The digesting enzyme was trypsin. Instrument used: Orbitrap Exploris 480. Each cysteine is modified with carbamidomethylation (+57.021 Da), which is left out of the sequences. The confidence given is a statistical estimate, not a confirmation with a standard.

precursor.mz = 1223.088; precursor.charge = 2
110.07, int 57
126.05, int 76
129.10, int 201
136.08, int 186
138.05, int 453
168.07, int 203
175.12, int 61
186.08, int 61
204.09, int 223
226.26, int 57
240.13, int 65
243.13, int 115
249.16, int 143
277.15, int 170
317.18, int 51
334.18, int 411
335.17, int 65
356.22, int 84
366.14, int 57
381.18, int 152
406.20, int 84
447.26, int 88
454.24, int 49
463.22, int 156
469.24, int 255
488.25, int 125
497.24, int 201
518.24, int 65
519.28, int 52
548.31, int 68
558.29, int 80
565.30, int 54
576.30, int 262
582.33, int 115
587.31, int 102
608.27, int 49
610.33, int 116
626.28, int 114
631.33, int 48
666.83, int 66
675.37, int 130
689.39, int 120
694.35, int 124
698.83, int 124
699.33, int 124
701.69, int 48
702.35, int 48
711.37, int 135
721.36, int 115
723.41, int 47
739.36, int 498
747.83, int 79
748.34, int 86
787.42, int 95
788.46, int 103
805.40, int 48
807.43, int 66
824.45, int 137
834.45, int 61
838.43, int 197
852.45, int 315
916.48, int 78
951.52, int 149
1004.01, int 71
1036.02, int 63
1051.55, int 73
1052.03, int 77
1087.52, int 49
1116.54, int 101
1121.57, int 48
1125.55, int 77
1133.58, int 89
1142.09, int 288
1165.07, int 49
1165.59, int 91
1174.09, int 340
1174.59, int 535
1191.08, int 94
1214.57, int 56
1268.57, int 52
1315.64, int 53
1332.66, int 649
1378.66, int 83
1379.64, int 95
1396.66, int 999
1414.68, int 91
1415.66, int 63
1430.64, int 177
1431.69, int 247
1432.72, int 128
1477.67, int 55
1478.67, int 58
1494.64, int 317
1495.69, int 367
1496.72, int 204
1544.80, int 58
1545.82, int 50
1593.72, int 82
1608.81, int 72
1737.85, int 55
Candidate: YLGYLEIVPNS[Phospho]AEERLHSM[Oxidation]K - 85%
Molecular formula: C105H166N27O36PS
Theoretical neutral mass: 2444.1447 Da
Intensity explained: 55%
Backbone bonds with an ion: 13 of 19
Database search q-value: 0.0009
Ion assignments: y12-H3PO4 = 1396.66, precursor-H3PO4++ M+1 = 1174.59, b6 = 739.36, b3 = 334.18, precursor-H3PO4++ = 1174.09, y12 = 1494.64, b7 = 852.45, a4 = 469.24, b13-H3PO4 = 1431.69, y1-H2O = 129.10, b4 = 497.24, immonium Y = 136.08, y12-CH4SO = 1430.64, b2 = 277.15, internal GYLE = 463.22, y3 = 381.18, b8 = 951.52, a2 = 249.16, a7 = 824.45, a6 = 711.37, y12-H3PO4++ = 698.83, y12-H3PO4++ M+1 = 699.33, b5 = 610.33, b6-H2O = 721.36, a5 = 582.33, y9 = 1116.54, y6 = 787.42, precursor-CH4SO++ = 1191.08, internal LGYL = 447.26, internal LEI = 356.22, internal YLE = 406.20, y13 = 1593.72, y12++ = 747.83, y7 = 916.48, y14-H3PO4 = 1608.81, y4 = 518.24, y18-H3PO4++ = 1036.02, b7-H2O = 834.45, immonium H = 110.07, precursor-NH3++ = 1214.57, y15-H3PO4 = 1737.85, internal YLEI = 519.28, y3-CH4SO = 317.18, y4-CH4SO = 454.24, y5 = 631.33